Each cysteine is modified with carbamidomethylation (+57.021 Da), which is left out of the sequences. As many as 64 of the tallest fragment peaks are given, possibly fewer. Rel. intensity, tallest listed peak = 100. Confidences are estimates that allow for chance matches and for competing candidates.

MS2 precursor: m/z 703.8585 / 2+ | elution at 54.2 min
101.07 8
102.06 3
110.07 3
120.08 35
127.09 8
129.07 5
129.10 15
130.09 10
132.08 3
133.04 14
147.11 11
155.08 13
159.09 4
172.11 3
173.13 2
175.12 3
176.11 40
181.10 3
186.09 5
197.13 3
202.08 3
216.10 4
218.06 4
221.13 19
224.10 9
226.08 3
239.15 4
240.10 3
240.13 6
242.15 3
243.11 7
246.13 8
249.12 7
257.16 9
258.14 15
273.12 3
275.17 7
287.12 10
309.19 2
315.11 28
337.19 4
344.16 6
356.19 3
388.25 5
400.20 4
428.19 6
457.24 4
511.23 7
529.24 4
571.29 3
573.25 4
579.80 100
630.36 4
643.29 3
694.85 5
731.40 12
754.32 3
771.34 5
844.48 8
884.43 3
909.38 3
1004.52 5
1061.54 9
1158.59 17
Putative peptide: FTPGCLTNQIQK
ID confidence: 99%
Mods: only the fixed ones | Calculated mass: 1405.7024 Da | Share of listed intensity explained: 71% | Bonds covered: 8 of 11 | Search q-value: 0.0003
Labelled peaks: y1+ +K = 147.11; y2+ +Q = 275.17; y3+ +I = 388.25; y6+ +TNQ = 731.40; y7+ +L = 844.48; y8+ +C = 1004.52; y9+ +G = 1061.54; y10+ +P = 1158.59; y10++ = 579.80; b2+ +FT = 249.12; y1-H2O+ = 129.10; y1-NH3+ = 130.09; y2-H2O+ = 257.16; y2-NH3+ = 258.14; y10-NH3++ = 571.29; a2+ = 221.13; precursor-H2O++ = 694.85; PG-CO internal = 127.09; PG internal = 155.08; TN internal = 216.10; GC internal = 218.06; QI internal = 242.15; NQ internal = 243.11; PGC internal = 315.11; TNQ internal = 344.16; NQI internal = 356.19; PGCL internal = 428.19; LTNQ internal = 457.24; PGCLT internal = 529.24; PGCLTN internal = 643.29; Q immonium = 101.07; F immonium = 120.08; C(cam) immonium = 133.04

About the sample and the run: The specimen is from Brugia malayi. Worm lysis in SDS/DTT, FASP trypsin digestion, optional Fbs1-GYR N-glycopeptide enrichment, PNGase F deglycosylation in 18O water; nanoLC C18 (Aurora 25 cm) 180 min gradient, Q Exactive, top-10 stepped-energy HCD, technical triplicates. Sample conditions: material: microfilariae; time: microfilariae; treatment: PNGase F deglycosylation in 18O water; extract: total tryptic peptides (no enrichment). Protease: trypsin. The instrument in this experiment was Q Exactive; ions were fragmented by HCD.